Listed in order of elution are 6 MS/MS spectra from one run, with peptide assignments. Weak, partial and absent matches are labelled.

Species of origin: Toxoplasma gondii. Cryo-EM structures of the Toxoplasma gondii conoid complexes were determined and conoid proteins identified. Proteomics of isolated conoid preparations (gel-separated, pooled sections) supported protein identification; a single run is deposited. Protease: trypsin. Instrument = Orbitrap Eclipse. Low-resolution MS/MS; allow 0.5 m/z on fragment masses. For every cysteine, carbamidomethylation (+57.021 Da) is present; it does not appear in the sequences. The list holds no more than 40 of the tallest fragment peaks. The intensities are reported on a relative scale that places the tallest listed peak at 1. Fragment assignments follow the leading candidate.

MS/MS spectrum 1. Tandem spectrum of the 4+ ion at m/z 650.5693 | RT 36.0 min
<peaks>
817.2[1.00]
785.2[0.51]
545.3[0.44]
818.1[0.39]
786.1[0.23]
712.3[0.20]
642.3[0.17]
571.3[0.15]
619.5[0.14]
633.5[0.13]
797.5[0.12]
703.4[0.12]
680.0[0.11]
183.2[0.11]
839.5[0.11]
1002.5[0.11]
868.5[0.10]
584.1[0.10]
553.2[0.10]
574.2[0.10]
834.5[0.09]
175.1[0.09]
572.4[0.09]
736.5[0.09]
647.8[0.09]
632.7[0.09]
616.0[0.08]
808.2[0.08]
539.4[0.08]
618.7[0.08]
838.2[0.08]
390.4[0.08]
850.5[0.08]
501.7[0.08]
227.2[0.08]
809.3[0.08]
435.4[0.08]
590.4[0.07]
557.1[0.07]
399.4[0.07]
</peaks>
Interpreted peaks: {"y1+": 175.1, "y4+": 574.2, "y12++": 647.8, "y13++": 712.3, "y15++": 817.2, "y15+++": 545.3, "b6+": 571.3, "b9+": 868.5, "b2-NH3+": 183.2, "b6-H2O+": 553.2, "b9-H2O+": 850.5}
Match: QAQAATPEAVPLQSM[Oxidation]AEAGGTENRR
Match probability: 90%
Molecular formula: C105H175N35O40S | Protein match: Transmembrane protein (TGME49_301130, A0A125YPB0) | Taxon: Toxoplasma gondii

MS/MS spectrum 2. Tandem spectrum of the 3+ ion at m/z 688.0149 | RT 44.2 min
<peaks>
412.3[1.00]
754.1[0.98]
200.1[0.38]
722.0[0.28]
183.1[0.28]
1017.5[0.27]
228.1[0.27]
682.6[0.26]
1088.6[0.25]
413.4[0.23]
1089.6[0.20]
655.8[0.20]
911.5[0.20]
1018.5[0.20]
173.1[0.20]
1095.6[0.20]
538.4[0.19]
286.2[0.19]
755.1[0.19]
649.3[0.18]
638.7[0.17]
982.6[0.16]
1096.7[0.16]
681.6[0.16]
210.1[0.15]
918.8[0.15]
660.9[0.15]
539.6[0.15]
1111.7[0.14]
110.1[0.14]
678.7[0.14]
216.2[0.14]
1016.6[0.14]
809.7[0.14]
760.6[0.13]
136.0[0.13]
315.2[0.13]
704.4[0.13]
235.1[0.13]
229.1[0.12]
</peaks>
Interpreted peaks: {"y3+": 315.2, "y4+": 412.3, "y11++": 649.3, "y13++": 754.1, "b2+": 228.1, "b2-H2O+": 210.1, "b5-H2O+": 538.4, "a2+ or y2-H2O+": 200.1, "imm(H)": 110.1, "y4+ 13C": 413.4}
Match: QVISQPLDNEM[Oxidation]EHIPPAK
Match probability: 90%
Molecular formula: C89H144N24O30S | Protein match: Succinate dehydrogenase [ubiquinone] flavoprotein subunit, mitochondrial (TGME49_215590, A0A125YI83) | Taxon: Toxoplasma gondii

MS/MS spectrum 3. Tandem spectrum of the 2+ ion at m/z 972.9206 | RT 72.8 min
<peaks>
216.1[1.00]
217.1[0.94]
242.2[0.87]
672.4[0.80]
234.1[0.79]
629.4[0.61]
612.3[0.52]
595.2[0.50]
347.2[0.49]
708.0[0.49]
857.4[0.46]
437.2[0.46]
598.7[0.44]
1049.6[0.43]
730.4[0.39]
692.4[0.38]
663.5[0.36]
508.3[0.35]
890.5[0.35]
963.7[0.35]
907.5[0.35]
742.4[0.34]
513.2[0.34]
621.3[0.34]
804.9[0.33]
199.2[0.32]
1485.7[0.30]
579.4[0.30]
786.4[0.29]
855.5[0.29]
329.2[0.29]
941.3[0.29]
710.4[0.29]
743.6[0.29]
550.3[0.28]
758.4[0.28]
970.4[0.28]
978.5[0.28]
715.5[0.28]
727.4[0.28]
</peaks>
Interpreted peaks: {"y2+": 234.1, "y3+": 347.2, "b6+": 629.4, "b8+": 907.5, "b9+": 978.5, "b10+": 1049.6, "b14+": 1485.7, "y3-H2O+": 329.2, "b5-NH3+": 513.2, "b6-NH3+": 612.3, "b7-NH3+": 727.4, "b8-NH3+": 890.5, "p-H2O++": 963.7}
Match: DNGENVDYAAM[Oxidation]M[Oxidation]AAIIQS
Match probability: 90%
Molecular formula: C79H125N21O32S2 | Protein match: Calmodulin (TGME49_311260, A0A125YRC5) | Taxon: Toxoplasma gondii

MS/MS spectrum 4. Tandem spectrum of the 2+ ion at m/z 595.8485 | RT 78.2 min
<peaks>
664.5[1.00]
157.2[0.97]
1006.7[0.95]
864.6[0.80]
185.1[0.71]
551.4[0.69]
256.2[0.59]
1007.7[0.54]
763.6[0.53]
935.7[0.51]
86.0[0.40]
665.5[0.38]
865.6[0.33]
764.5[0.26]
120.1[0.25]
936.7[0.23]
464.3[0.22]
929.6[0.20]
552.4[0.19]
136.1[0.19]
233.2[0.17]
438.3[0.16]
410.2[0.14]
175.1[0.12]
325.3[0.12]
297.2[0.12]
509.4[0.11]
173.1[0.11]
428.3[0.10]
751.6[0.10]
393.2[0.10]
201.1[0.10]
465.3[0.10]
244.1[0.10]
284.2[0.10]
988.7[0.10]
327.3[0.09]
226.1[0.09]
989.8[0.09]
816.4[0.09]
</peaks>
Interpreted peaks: {"y1+": 175.1, "y3+": 393.2, "y4+": 464.3, "y5+": 551.4, "y6+": 664.5, "y7+": 763.6, "y8+": 864.6, "y9+": 935.7, "y10+": 1006.7, "b2+": 185.1, "b3+": 256.2, "b4+": 327.3, "b5+": 428.3, "b5-H2O+": 410.2, "b6-H2O+": 509.4, "a2+ or y1-H2O+": 157.2, "a11+ or y10-H2O+": 988.7, "imm(L/I)": 86.0, "imm(F)": 120.1, "y5+ 13C": 552.4, "y6+ 13C": 665.5, "y7+ 13C": 764.5, "y8+ 13C": 865.6, "y9+ 13C": 936.7, "y10+ 13C": 1007.7}
Match: AIAATVLSAFAR
Match probability: 99%
Molecular formula: C54H91N15O15 | Protein match: Uncharacterized protein (TGME49_209490, S8F8V2) | Taxon: Toxoplasma gondii

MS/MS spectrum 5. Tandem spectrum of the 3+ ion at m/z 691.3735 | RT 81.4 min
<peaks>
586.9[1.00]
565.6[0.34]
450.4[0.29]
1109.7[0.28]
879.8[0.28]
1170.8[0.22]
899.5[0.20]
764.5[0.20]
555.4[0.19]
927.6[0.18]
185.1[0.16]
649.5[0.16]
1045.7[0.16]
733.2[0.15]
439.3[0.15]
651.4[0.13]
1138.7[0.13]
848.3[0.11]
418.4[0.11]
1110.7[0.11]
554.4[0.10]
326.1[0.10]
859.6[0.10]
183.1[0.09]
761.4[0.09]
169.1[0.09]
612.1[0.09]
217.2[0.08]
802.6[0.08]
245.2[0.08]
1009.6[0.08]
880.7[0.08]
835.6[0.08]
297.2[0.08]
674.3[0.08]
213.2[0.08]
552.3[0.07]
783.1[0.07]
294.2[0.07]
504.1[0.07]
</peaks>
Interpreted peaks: {"y6+": 802.6, "y7+": 899.5, "y7++": 450.4, "y9+": 1109.7, "y9++": 555.4, "y10++": 612.1, "y12++": 733.2, "y14+++": 554.4, "y15++": 879.8, "y15+++": 586.9, "y16-H2O++": 927.6, "b2-H2O+": 183.1, "b3-H2O+": 297.2, "y9+ 13C": 1110.7}
Match: EANPPVEILPLPHMM[Oxidation]VLR
Match probability: 50%
Next best: EANPPVEILPLPHM[Oxidation]MVLR (35%)
Positional isomers that this scan does not fully resolve.
Protein match: Succinate dehydrogenase [ubiquinone] iron-sulfur subunit, mitochondrial (TGME49_215280, A0A125YH79) | Taxon: Toxoplasma gondii

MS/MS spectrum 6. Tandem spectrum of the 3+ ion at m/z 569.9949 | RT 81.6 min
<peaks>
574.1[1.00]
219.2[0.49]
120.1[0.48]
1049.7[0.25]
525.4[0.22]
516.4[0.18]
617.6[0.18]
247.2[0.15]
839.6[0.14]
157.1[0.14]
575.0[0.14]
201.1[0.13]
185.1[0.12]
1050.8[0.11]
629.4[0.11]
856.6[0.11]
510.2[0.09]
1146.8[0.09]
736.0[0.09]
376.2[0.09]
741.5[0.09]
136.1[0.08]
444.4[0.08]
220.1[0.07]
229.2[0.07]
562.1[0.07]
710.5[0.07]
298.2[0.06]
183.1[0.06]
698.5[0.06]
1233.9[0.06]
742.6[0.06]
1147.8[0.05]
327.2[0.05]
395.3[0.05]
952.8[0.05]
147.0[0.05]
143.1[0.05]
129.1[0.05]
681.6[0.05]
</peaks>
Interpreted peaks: {"y1+": 147.0, "y4+": 510.2, "y6+": 710.5, "y7+": 839.6, "y8+": 952.8, "y9+": 1049.7, "y9++": 525.4, "y10+": 1146.8, "y10++": 574.1, "y11+": 1233.9, "y11++": 617.6, "b2+": 247.2, "b3+": 376.2, "y1-H2O+": 129.1, "y9-H2O++": 516.4, "b2-H2O+": 229.2, "a2+": 219.2, "imm(F)": 120.1, "y9+ 13C": 1050.8, "y10+ 13C": 1147.8}
Match: FVEVSPPLESLHLLK
Match probability: 99%
Molecular formula: C81H130N18O22 | Protein match: Uncharacterized protein (TGME49_244470, S8GFE9) | Taxon: Toxoplasma gondii